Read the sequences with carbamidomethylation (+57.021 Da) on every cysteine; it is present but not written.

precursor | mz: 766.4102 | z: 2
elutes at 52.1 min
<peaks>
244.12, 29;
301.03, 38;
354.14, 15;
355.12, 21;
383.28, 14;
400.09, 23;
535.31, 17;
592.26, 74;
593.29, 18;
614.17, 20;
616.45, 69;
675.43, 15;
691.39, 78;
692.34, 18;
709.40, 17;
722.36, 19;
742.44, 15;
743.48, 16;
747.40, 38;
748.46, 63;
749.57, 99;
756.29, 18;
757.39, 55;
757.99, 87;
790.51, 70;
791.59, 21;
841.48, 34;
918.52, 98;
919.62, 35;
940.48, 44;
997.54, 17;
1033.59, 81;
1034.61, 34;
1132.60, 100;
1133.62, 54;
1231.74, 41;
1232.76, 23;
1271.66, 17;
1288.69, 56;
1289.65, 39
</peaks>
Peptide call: NGEVVDKVVGYQPK
Confidence: very strong
Also possible: nothing close
Modifications: none; Monoisotopic mass: 1530.8042 Da; Precursor error: +1.1 ppm; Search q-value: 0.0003; Organism: Thermaerobacillus caldiproteolyticus; Measured neutral mass: 1530.806 Da
Assignments: 244.12 y(2), 301.03 b(3), 354.14 y(3)-H2O, 355.12 y(3)-NH3, 383.28 b(4)-NH3, 400.09 b(4), 535.31 y(4), 592.26 y(5), 593.29 y(5) iso1, 614.17 b(6), 616.45 y(11)^2+, 691.39 y(6), 692.34 y(6) iso1, 709.40 y(13)^2+, 742.44 b(7), 757.39 p-H2O^2+, 790.51 y(7), 791.59 y(7) iso1, 841.48 b(8), 918.52 y(8), 919.62 y(8) iso1, 940.48 b(9), 997.54 b(10), 1033.59 y(9), 1034.61 y(9) iso1, 1132.60 y(10), 1133.62 y(10) iso1, 1231.74 y(11), 1232.76 y(11) iso1, 1271.66 b(12)-NH3, 1288.69 b(12), 1289.65 b(12) iso1

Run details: Species of origin: Thermaerobacillus caldiproteolyticus. Sample details: strain: 1A02591; material: culture supernatant (secretome); medium: casein medium (0.3% casein, 0.2% yeast extract, artificial seawater, pH 7.5); time: 12 h growth at 55°C; extract: TCA/acetone precipitated proteins, trypsin digest; genome: JAEILW000000000. Digest: trypsin. Instrument and fragmentation method: LTQ Orbitrap Elite, CID. MS2 resolution: low (0.5 m/z tolerance).